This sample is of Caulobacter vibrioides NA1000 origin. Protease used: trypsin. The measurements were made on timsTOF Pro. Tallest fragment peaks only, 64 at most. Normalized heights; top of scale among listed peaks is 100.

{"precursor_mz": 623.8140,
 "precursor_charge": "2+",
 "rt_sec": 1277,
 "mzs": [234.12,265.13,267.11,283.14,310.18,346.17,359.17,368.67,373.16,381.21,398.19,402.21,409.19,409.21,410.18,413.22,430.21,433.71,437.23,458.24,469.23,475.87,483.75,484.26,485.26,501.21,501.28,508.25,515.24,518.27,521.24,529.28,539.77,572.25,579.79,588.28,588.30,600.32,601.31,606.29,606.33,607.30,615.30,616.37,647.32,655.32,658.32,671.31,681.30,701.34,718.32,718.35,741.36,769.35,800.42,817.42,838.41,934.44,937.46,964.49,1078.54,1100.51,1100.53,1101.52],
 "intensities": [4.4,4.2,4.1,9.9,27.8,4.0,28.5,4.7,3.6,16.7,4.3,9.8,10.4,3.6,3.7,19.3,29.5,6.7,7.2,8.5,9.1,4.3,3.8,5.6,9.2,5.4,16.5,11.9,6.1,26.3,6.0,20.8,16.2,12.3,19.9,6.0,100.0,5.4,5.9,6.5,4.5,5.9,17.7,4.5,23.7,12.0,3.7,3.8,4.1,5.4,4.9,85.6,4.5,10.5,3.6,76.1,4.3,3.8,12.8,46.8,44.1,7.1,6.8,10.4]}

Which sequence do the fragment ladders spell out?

Given a precursor m/z of 623.8140 and a charge of 2+, the neutral mass equals 1245.613 Da.

Reading the y ions from the C-terminus, with water plus a proton (19.018) as the start:
y2 310.18: +291.16 = tentatively K + Y, order unknown
y3 381.21: +71.03 = A
y4 518.27: +137.06 = H
y5 647.32: +129.05 = E
y6 718.35: +71.03 = A
y7 817.42: +99.07 = V
y8 964.49: +147.07 = F
y9 1078.54: +114.05 = N
From the last y ion to the intact peptide (MH+): 168.08 = tentatively A + P, order unknown

b ladder from the N-terminus, baseline proton = 1.007:
b 283.14: +282.13 = an unresolved gap
b 430.21: +147.07 = F
b 529.28: +99.07 = V
b 600.32: +71.04 = A
b 937.46: +337.14 = an unresolved gap
b 1100.51: +163.05 = Y
MH+ less water exceeds the last b ion by 128.10, corresponding to K

Result: [168.08]NFVAEHAYK, incomplete where a mass is shown.

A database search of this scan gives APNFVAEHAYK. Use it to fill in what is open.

168.08: AP, 168.090 by calculation
The whole peptide comes to 1245.614 Da, against 1245.613 measured.

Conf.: 99%
Identified fragments:
  265.13 b3-H2O
  267.11 EH internal
  283.14 b3
  310.18 y2
  381.21 y3
  402.21 a4
  409.21 y7 2+
  430.21 b4
  433.71 b8 2+
  458.24 PNFV internal
  469.23 b9 2+
  501.21 EHAY internal
  501.28 a5
  518.27 y4
  529.28 b5
  539.77 y9 2+
  579.79 y10-NH3 2+
  588.30 y10 2+
  600.32 b6
  615.30 parent-NH3 2+
  647.32 y5
  658.32 PNFVAE internal
  718.35 y6
  817.42 y7
  937.46 b9
  964.49 y8
  1078.54 y9
  1100.51 b10